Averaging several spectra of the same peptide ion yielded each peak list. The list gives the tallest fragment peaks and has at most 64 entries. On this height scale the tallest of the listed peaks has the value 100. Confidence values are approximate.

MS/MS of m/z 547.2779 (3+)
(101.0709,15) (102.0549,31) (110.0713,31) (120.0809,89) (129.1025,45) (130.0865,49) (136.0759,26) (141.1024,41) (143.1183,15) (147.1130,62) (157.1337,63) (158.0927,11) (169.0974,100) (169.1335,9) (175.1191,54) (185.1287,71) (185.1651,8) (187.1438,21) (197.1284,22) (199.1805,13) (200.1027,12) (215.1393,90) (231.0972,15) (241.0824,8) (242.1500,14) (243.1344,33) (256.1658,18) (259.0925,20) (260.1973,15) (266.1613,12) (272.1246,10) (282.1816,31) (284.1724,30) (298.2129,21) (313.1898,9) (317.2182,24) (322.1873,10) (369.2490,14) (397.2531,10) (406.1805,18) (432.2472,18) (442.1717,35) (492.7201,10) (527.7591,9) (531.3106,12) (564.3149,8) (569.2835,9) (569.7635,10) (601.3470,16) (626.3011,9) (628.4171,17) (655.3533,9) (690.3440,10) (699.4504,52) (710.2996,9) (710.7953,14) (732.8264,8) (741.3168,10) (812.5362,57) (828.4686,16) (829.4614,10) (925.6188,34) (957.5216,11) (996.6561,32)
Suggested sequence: LEEITSGDLIVDGLK, carrying a potassium ion in place of a proton (+37.956 Da) at an undetermined site 0.99
Species: Escherichia coli
Ion assignments: 102.0549 immonium E; 129.1025 y1-H2O; 130.0865 y1-NH3; 147.1130 y1; 215.1393 a2; 243.1344 b2; 260.1973 y2; 266.1613 y5²⁺; 272.1246 internal VDG; 317.2182 y3; 432.2472 y4; 527.7591 y10²⁺; 531.3106 y5; 569.2835 y11-H2O²⁺; 690.3440 y13-H2O²⁺

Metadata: Biological source: Escherichia coli. The fragments were produced by HCD.